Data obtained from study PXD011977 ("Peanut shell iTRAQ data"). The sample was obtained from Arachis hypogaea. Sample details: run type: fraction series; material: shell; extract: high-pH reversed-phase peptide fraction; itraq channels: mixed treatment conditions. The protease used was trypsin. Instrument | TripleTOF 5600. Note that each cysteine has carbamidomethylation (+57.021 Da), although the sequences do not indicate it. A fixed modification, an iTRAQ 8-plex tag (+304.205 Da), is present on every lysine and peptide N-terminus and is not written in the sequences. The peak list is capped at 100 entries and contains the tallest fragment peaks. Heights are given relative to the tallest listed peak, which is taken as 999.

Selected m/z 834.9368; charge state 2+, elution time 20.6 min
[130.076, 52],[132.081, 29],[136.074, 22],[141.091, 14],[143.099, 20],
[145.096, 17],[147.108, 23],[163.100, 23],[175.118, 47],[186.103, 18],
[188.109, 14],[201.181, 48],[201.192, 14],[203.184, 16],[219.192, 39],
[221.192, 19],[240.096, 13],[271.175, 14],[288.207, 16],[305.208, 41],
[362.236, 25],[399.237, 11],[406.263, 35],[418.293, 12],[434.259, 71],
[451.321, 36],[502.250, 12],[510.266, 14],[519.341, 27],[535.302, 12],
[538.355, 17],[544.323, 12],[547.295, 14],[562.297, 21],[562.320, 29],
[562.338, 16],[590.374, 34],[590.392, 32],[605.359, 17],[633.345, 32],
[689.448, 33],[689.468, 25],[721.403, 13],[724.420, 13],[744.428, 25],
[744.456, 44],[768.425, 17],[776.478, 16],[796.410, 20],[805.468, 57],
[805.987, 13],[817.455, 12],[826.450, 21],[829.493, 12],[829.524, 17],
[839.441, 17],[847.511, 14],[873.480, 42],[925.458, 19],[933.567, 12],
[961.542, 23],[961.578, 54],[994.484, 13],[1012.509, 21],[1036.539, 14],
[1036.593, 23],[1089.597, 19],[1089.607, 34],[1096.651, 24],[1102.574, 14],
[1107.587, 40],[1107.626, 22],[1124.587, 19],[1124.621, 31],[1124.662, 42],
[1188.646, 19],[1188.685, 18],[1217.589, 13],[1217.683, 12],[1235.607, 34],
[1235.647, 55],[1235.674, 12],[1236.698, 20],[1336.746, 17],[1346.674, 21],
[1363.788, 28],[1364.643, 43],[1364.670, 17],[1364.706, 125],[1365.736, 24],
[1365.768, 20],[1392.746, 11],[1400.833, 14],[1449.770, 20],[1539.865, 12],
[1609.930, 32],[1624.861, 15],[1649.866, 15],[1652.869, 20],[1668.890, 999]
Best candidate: EQAYESIQQLR
Assignment confidence: firm
Modified residues: only the fixed ones
Calculated monoisotopic mass: 1667.8786 Da
Bonds covered: 8 of 10
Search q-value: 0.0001
Observed mass: 1667.859 Da
Residues whose order the peaks leave open: S6-I7
Annotated peaks:
- y1, 175.118
- y2, 288.207
- y4, 544.323
- y6, 744.428
- y7, 873.480
- y8, 1036.539
- y9, 1107.587
- y10, 1235.647
- b1, 434.259
- b2, 562.320
- b3, 633.345
- b4, 796.410
- b5, 925.458
- y2-NH3, 271.175
- y3-NH3, 399.237
- y8-NH3 2+, 510.266
- b6-H2O, 994.484
- b8-H2O, 1235.607
- b9-NH3, 1364.670
- a1, 406.263
- a3, 605.359
- a4, 768.425
- prec, 1668.890
- Imm-Y, 136.074